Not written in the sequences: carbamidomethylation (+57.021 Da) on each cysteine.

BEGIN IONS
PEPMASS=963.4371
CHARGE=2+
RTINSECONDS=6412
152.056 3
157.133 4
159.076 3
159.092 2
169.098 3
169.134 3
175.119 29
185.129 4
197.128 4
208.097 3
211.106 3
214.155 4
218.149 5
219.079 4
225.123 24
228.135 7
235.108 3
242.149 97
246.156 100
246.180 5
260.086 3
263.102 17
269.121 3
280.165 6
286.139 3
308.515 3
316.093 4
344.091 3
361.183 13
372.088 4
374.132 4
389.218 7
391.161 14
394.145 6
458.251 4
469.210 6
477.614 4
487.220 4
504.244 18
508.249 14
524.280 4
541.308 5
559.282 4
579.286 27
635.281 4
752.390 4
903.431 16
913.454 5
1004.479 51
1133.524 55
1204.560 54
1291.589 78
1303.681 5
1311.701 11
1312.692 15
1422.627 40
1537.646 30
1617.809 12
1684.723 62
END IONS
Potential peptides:
1. LQFDMSAETD(-18.01)AGVAFDAR - probable
PTMs: dehydration on D10
Formula: C83H124N22O29S
Theoretical neutral mass: 1924.8625 Da
Error: -1.5 ppm
Matched intensity: 84%
Cleavages seen: 13 of 17
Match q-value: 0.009
Protein's organism: Ruegeria pomeroyi
Measured neutral mass: 1924.860 Da
Labelled peaks: 175.119 [y1], 246.156 [y2], 361.183 [y3], 508.249 [y4], 579.286 [y5], 903.431 [y9], 1004.479 [y10], 1133.524 [y11], 1204.560 [y12], 1291.589 [y13], 1422.627 [y14], 1537.646 [y15], 1684.723 [y16], 242.149 [b2], 389.218 [b3], 504.244 [b4], 635.281 [b5], 225.123 [b2-NH3], 487.220 [b4-NH3], 214.155 [a2], 159.076 [internal SA], 219.079 [internal MS], 228.135 [internal AGV], 235.108 [internal FD-CO], 263.102 [internal FD], 391.161 [internal QFD], 394.145 [internal FDM]

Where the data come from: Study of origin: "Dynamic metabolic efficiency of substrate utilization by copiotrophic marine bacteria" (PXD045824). The study's record names Alteromonas macleodii and Ruegeria pomeroyi DSS-3. Cleavage enzyme: trypsin. Acquisition was done on Orbitrap Fusion.